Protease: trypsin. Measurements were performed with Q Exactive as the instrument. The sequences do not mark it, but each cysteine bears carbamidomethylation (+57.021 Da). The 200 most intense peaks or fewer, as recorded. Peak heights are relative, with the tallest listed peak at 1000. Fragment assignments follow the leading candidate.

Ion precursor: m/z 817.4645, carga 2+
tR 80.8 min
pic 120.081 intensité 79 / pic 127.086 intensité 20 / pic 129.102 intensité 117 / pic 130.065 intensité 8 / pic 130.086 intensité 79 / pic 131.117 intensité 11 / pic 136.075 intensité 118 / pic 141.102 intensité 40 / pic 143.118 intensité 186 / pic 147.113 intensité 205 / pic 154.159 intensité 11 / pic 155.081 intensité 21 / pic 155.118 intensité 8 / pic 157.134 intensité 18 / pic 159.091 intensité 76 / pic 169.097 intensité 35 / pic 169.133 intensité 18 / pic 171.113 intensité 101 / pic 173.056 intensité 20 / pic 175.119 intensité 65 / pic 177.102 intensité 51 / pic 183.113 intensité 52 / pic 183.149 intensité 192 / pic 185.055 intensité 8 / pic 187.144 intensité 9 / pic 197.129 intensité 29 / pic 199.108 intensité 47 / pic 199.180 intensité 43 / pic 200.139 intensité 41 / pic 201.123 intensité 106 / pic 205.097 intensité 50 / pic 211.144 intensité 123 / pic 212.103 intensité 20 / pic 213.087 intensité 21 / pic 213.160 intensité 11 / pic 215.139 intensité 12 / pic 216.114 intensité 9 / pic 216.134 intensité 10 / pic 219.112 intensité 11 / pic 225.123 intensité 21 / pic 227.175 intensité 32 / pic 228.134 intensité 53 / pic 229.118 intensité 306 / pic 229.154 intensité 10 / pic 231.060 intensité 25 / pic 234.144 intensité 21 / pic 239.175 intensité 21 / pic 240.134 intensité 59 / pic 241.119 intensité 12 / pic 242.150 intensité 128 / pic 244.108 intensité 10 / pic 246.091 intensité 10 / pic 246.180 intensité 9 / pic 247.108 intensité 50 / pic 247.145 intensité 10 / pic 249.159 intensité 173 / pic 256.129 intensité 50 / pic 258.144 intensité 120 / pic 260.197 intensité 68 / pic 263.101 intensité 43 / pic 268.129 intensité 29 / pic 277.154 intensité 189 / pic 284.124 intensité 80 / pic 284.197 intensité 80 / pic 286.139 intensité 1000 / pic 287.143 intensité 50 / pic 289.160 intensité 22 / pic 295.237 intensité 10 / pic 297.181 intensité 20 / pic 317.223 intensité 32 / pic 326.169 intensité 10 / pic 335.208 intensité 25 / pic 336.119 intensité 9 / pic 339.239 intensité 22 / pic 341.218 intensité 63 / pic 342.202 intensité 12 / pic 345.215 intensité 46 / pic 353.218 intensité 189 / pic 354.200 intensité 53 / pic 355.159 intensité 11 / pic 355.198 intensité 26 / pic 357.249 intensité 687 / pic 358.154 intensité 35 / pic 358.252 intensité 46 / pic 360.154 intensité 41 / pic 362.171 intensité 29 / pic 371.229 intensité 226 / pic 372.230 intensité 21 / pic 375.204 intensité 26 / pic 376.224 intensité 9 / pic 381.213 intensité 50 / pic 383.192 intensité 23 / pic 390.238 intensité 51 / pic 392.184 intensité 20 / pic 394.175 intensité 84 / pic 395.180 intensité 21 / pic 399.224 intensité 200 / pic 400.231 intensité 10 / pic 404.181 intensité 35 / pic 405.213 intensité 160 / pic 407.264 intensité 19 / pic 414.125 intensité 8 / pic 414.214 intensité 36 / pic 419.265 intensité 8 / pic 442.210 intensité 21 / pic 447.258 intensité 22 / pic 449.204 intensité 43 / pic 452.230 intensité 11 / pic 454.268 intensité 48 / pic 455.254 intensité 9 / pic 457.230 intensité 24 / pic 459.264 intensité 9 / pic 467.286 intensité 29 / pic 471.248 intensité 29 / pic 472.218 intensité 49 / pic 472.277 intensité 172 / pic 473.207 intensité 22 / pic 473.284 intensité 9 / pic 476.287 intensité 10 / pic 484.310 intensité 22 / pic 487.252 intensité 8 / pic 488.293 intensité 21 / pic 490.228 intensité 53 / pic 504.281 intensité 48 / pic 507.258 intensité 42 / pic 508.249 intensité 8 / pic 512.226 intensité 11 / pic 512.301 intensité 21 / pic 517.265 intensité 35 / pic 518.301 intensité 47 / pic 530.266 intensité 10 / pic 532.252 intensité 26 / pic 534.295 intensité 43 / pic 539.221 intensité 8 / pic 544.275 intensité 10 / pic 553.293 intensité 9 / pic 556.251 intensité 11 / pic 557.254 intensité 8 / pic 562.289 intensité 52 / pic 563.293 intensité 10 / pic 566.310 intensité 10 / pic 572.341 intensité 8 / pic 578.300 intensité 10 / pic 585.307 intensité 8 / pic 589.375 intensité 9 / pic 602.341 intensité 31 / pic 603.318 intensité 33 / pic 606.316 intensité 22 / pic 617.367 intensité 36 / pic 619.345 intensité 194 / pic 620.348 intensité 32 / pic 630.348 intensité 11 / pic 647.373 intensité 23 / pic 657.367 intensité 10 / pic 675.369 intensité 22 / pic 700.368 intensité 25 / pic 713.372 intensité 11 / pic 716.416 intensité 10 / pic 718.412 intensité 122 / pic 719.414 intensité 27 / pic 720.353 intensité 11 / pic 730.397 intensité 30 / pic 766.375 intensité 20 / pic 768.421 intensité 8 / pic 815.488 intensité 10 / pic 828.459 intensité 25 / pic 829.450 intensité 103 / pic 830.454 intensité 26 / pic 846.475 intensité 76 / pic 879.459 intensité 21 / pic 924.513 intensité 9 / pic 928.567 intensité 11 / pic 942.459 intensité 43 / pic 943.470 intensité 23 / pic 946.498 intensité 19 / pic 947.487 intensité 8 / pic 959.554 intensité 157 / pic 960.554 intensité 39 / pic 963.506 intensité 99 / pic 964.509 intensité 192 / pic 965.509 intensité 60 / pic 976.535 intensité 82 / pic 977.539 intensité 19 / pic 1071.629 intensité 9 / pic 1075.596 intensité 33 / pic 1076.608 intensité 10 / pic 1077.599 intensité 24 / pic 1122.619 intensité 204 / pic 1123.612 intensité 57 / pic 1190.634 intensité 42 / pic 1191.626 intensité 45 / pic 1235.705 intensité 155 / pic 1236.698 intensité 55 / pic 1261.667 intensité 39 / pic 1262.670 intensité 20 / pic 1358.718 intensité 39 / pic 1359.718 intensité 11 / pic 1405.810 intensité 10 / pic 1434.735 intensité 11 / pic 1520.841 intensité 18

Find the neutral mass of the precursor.
A neutral mass of 1632.914 Da follows from (m/z − 1.00728) × 2.

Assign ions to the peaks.
  147.113 y_1
  260.197 y_2
  357.249 y_3
  472.277 y_4
  619.345 y_5
  718.412 y_6
  846.475 y_7
  959.554 y_8
  1122.619 y_9
  1235.705 y_10
  1405.810 y_12
  1520.841 y_13
  229.118 b_2
  286.139 b_3
  399.224 b_4
  675.369 b_6
  129.102 y_1-H2O
  130.086 y_1-NH3
  339.239 y_3-H2O
  454.268 y_4-H2O
  455.254 y_4-NH3
  828.459 y_7-H2O
  829.450 y_7-NH3
  268.129 b_3-H2O
  381.213 b_4-H2O
  657.367 b_6-H2O
  201.123 a_2
  258.144 a_3
  371.229 a_4
  647.373 a_6
  143.118 int GI-CO
  171.113 int GI
  173.056 int DG
  183.149 int PI-CO
  199.180 int IL-CO
  200.139 int QV-CO
  211.144 int PI
  213.087 int DP
  227.175 int IL
  228.134 int QV
  242.150 int LQ
  247.145 int VF
  249.159 int LY-CO
  263.101 int FD
  277.154 int LY
  284.197 int GIL
  326.169 int DPI
  341.218 int LQV
  360.154 int FDP
  362.171 int VFD
  375.204 int QVF
  390.238 int ILY
  405.213 int YLQ
  447.258 int GILY
  490.228 int QVFD
  504.281 int YLQV
  518.301 int LYLQ
  120.081 F immonium
  136.075 Y immonium
  287.143 b_3 isotope
  358.252 y_3 isotope
  372.230 a_4 isotope
  400.231 b_4 isotope
  473.284 y_4 isotope
  620.348 y_5 isotope
  719.414 y_6 isotope
  830.454 y_7-NH3 isotope
  960.554 y_8 isotope
  1236.698 y_10 isotope

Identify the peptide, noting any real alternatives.
IDGILYLQVFDPIK 0.99